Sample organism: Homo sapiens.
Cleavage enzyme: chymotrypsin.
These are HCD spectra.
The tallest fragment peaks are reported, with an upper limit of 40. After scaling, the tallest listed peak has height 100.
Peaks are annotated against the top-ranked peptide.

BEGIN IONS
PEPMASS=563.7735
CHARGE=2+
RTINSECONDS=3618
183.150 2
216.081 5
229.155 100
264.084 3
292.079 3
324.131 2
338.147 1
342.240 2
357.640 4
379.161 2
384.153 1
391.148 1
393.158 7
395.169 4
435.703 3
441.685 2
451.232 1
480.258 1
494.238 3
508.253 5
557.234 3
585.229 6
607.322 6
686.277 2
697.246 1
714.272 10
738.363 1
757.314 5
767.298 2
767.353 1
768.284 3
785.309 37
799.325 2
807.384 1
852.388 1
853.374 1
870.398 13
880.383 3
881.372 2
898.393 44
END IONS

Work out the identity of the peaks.
m/z 229.155: y2
m/z 264.084: a2
m/z 292.079: b2
m/z 324.131: internal-GHE
m/z 338.147: internal-HEA
m/z 342.240: y3
m/z 357.640: b6++
m/z 384.153: b7-H2O++
m/z 391.148: b3
m/z 393.158: b7++
m/z 395.169: internal-GHEA
m/z 451.232: internal-HEAL
m/z 557.234: a5
m/z 585.229: b5
m/z 686.277: a6
m/z 714.272: b6
m/z 757.314: a7
m/z 767.298: b7-H2O
m/z 785.309: b7
m/z 870.398: a8
m/z 880.383: b8-H2O
m/z 898.393: b8

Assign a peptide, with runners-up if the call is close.
C[Carbamidomethyl]MVGHEALPL [very strong]

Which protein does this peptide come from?
Immunoglobulin alpha-2 heavy chain (P0DOX2), residues 415 to 424; the same sequence is also encoded elsewhere (other genes: 2).

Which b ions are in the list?
b2, b3, b5, b6, b7 and b8.